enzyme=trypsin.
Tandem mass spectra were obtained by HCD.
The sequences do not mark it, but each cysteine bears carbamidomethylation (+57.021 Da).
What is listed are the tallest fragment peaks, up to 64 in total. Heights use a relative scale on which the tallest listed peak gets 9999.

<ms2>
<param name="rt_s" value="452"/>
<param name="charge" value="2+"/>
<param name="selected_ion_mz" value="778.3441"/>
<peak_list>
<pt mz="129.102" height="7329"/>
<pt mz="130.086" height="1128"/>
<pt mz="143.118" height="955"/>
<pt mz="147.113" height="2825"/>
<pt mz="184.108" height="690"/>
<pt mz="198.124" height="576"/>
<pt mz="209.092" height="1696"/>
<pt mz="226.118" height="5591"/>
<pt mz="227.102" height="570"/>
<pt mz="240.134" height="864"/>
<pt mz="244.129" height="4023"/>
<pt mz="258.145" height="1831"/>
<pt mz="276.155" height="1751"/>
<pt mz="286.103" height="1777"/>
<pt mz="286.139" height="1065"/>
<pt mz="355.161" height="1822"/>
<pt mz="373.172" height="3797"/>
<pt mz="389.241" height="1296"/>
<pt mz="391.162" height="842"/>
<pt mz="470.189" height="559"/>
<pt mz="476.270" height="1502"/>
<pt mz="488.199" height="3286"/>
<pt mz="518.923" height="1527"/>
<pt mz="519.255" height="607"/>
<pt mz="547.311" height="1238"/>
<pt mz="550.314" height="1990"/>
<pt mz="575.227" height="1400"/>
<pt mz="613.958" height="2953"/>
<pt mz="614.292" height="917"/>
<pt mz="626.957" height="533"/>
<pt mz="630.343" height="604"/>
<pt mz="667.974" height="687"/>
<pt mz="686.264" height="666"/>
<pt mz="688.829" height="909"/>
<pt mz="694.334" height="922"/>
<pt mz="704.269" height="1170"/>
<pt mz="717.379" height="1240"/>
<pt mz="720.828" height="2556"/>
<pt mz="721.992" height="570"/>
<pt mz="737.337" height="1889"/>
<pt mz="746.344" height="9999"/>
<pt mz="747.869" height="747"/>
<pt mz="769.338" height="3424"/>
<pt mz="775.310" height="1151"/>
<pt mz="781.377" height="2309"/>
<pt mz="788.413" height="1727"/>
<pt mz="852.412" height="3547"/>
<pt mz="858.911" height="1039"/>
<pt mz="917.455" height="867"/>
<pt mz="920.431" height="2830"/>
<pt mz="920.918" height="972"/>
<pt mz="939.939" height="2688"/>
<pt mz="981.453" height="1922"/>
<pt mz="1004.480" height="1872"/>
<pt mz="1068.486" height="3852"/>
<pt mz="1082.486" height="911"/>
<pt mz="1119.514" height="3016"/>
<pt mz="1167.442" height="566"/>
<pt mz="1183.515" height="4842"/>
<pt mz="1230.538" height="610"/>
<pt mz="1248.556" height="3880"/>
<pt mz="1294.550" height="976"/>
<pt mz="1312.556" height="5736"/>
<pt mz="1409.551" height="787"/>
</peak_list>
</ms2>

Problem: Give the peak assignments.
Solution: {"y1 +K": 147.113, "y2 +E": 276.155, "y3 +L": 389.241, "y4 +S": 476.270, "y5 +A": 547.311, "y7 +SM[+15.9949]": 781.377, "y8 +A": 852.412, "y9 +E": 981.453, "y10 +S": 1068.486, "y11 +D": 1183.515, "y12 +E": 1312.556, "y13(2+) +K": 720.828, "b2 +DK": 244.129, "b3 +E": 373.172, "b4 +D": 488.199, "b5 +S": 575.227, "b6 +E": 704.269, "b7 +A": 775.310, "b11": 1167.442, "y1-H2O": 129.102, "y1-NH3": 130.086, "y2-H2O": 258.145, "y6-CH4SO": 630.343, "y7-CH4SO": 717.379, "y8-CH4SO": 788.413, "y9-CH4SO": 917.455, "y11-CH4SO": 1119.514, "y12-CH4SO": 1248.556, "y12-H2O": 1294.550, "y13-CH4SO(2+)": 688.829, "b2-H2O": 226.118, "b2-NH3": 227.102, "b3-H2O": 355.161, "b4-H2O": 470.189, "b6-H2O": 686.264, "parent-CH4SO(2+)": 746.344, "parent-H2O(2+)": 769.338}

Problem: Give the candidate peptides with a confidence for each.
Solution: DKEDSEASM[+15.9949]ASLEK
Reliability: 99%

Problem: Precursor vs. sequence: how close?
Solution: The m/z should be 778.3432 in theory, so the error is +1.1 ppm.